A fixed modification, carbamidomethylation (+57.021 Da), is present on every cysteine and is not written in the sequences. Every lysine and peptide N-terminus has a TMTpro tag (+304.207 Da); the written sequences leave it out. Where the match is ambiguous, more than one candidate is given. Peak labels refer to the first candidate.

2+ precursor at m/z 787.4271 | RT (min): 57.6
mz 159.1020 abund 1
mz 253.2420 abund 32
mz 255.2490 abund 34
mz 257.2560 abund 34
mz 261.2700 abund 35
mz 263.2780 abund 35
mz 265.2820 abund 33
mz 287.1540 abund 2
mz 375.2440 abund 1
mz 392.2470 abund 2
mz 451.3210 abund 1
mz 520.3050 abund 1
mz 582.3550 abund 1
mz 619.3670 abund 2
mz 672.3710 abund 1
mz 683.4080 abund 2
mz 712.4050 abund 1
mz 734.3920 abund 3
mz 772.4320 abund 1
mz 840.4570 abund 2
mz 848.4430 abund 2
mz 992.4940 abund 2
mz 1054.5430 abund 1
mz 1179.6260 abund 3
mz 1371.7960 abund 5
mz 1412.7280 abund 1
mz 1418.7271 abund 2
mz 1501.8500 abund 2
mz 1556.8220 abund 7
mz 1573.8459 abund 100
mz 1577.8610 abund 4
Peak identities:
451.3210 → y1
582.3550 → y2
840.4570 → y5
1054.5430 → y7
392.2470 → b1
520.3050 → b2
619.3670 → b3
734.3920 → b4
848.4430 → b5
992.4940 → b7
1573.8459 → prec
Ranked matches:
* SQVDNGSMK - 90%
Elemental formula: C53[13C]14H114N14[15N]4O22S
Precursor error: -1.9 ppm
Matched intensity: 33%

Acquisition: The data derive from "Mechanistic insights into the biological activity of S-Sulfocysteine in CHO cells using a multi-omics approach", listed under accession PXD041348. organism=Cricetulus griseus. Sample conditions: run type: fraction series; strain: CHO-K1 GS; material: cells; extract: tryptic peptides, high pH reversed-phase fraction; fraction: fraction 2. Proteolysis: trypsin. The mass spectrometer was timsTOF Pro.